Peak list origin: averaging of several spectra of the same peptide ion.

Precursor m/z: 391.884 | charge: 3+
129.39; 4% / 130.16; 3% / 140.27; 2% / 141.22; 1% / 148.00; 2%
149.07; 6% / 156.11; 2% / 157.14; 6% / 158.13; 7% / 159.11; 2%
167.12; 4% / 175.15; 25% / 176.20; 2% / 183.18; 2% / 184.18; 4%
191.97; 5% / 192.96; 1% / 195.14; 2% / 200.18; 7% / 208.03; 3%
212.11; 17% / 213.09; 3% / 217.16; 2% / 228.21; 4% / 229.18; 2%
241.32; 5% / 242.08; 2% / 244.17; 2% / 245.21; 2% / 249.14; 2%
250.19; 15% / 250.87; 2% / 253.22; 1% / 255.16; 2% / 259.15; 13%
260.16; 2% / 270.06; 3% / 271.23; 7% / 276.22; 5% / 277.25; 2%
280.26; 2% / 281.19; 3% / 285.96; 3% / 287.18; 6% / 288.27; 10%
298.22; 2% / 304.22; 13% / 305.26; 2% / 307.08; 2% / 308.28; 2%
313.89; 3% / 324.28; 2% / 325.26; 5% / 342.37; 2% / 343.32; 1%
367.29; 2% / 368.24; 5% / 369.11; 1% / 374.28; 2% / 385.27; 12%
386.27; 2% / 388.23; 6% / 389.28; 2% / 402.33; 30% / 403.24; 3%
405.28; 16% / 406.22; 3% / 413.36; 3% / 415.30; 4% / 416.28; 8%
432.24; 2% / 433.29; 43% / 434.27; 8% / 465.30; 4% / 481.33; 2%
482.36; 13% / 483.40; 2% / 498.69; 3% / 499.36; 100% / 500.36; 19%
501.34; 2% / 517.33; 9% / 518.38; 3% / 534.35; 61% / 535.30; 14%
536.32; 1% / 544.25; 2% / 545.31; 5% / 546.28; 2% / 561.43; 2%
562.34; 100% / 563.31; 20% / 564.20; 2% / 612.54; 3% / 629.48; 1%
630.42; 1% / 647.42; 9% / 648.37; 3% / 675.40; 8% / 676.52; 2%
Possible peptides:
- RFEELPNLR | 99%
Modified residues: none
Calculated mass: 1172.6302 Da
Explained intensity: 56%
Annotation: 499.36: y4, 562.34: b4, 433.29: b3, 402.33: y3, 175.15: y1, 563.31: b4 iso1, 405.28: a3, 250.19: y4++, 304.22: b2, 482.36: y4-NH3, 385.27: y3-NH3, 288.27: y2, 416.28: b3-NH3, 434.27: b3 iso1, 675.40: b5, 276.22: a2, 415.30: b3-H2O, 403.24: y3 iso1, 483.40: y4-NH3 iso1, 676.52: b5 iso1, 386.27: y3-NH3 iso1

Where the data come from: Sample source (organism): Zea mays. Frag. method: HCD. Expect fragment mass errors of up to 0.5 m/z.